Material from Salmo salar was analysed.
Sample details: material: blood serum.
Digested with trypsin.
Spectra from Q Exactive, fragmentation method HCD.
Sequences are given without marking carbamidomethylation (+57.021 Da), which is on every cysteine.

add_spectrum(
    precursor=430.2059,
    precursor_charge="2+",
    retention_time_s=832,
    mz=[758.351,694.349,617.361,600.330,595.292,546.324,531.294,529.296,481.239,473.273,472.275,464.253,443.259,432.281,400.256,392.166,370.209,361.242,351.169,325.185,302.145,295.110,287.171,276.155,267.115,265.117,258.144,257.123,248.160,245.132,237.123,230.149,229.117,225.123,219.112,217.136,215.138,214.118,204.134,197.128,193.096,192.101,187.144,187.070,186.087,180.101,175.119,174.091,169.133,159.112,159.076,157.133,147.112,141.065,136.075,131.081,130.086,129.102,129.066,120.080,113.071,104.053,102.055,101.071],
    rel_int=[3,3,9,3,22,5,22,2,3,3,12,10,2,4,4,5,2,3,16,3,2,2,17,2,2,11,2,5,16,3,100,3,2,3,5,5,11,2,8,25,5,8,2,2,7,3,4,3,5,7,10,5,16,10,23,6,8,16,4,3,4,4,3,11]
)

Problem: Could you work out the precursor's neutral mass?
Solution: 858.397 Da; that is (m/z − 1.00728) times 2.

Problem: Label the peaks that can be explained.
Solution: 237.123 (a2); 136.075 (immonium Y); 531.294 (y5-CH4SO); 595.292 (y5); 287.171 (y3-CH4SO); 129.102 (y1-H2O); 351.169 (y3); 147.112 (y1); 265.117 (b2); 464.253 (y4); 204.134 (y2); 130.086 (y1-NH3); 217.136 (int. MI-CO); 392.166 (int. MIM[Oxidation]); 400.256 (y4-CH4SO); 104.053 (immonium M); 245.132 (int. MI); 758.351 (y6); 267.115 (int. YM-CO); 295.110 (int. YM)

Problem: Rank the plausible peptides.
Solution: TYMIM[Oxidation]GK, confident
Further peaks fit a co-eluting peptide: ELANAITK, charge 2, m/z 430.25; its peaks: 248.160 (y2); 361.242 (y3); 432.281 (y4); 546.324 (y5); 617.361 (y6)